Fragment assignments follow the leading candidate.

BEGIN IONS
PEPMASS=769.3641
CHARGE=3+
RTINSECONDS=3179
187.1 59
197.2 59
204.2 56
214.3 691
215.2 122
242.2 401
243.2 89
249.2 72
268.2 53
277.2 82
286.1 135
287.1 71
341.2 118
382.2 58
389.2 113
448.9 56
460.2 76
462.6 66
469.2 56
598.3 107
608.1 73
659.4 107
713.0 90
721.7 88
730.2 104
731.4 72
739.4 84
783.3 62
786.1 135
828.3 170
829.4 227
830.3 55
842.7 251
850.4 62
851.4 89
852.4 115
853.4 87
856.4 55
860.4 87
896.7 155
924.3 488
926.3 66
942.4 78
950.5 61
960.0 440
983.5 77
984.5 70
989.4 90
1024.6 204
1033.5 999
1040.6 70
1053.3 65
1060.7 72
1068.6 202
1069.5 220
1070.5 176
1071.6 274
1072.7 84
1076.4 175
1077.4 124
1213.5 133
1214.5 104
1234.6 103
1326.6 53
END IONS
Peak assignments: y2 +GK (204.2), y3 +H (341.2), y4 +Q (469.2), y5 +E (598.3), y7 +FD (860.4), y8 +E (989.4), y9 +S (1076.4), y10 +H (1213.5), y11 +L (1326.6), y12^2 +D (721.7), y13^2 +E (786.1), y14^2 +L (842.7), y15^2 +Y (924.3), y18^2 +AFA (1068.6), b2 +[Carbamidomethyl]-LA (242.2), b3 +F (389.2), b4 +A (460.2), b11^2 (659.4), b16^2 (983.5), y2-NH3 (187.1), y16-H2O^2 (950.5), b18-H2O^2 (1071.6), a2 (214.3), y18^3 or y12-NH3^2 (713.0), y9 isotope (1077.4), y10 isotope (1214.5)
Top candidate: [Carbamidomethyl]-LAFAYLEDLHSEFDEQHGK
ID confidence: fair
Measured neutral mass: 2305.070 Da

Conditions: The study covers Homo sapiens and Human coronavirus OC43. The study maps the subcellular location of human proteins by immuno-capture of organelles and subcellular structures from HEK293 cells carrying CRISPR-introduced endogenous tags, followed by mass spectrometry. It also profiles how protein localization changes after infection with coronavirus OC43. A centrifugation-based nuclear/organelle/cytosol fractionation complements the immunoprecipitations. The sample: strain: HEK293; material: cells. Protein digestion was performed with trypsin. Fragmentation by HCD; spectra measured on Orbitrap Fusion Lumos. Fragments were measured at unit resolution, so match them within 0.5 m/z.